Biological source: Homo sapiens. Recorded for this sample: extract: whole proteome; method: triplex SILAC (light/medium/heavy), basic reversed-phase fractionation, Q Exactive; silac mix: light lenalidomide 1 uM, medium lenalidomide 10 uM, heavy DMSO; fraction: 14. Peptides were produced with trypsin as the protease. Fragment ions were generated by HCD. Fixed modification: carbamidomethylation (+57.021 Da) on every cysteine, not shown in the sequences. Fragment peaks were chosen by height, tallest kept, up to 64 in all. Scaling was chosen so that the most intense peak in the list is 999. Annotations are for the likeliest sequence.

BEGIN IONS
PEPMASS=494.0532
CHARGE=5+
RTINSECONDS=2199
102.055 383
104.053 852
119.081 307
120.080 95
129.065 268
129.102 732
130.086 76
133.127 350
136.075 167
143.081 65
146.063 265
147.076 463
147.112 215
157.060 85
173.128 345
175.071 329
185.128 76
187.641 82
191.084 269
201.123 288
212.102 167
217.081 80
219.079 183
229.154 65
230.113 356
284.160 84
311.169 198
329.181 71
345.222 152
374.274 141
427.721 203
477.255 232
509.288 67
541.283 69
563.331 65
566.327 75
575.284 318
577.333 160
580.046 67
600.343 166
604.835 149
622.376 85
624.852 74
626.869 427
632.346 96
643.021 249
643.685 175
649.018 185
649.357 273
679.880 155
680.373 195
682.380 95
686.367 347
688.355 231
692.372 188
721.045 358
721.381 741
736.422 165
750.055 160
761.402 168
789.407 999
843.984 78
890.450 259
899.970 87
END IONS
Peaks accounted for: y1 (147.112) | y3 (374.274) | y3^2+ (187.641) | y8^2+ (509.288) | y10^2+ (622.376) | y11^2+ (679.880) | y12^2+ (736.422) | y14^2+ (843.984) | y16^3+ (649.018) | y18^3+ (721.045) | y19^3+ (750.055) | b2 (219.079) | y1-H2O (129.102) | y1-NH3 (130.086) | a2 (191.084) | imm. E (102.055) | imm. M (104.053) | y16^3+ isotope (649.357) | y18^3+ isotope (721.381)
Proposed sequence: MSSSEEESKIDLLDRKEDVKK
Conf.: 99%
Matched intensity: 36% | Backbone bonds with an ion: 10 of 20 | From protein: Tyrosine--tRNA ligase, cytoplasmic (YARS1, P54577) | Taxon: Homo sapiens | Precursor neutral mass: 2465.230 Da | Order not fixed by the main ion series: M1-S2, S4-E5, S8-K9, D14-D18, V19-K20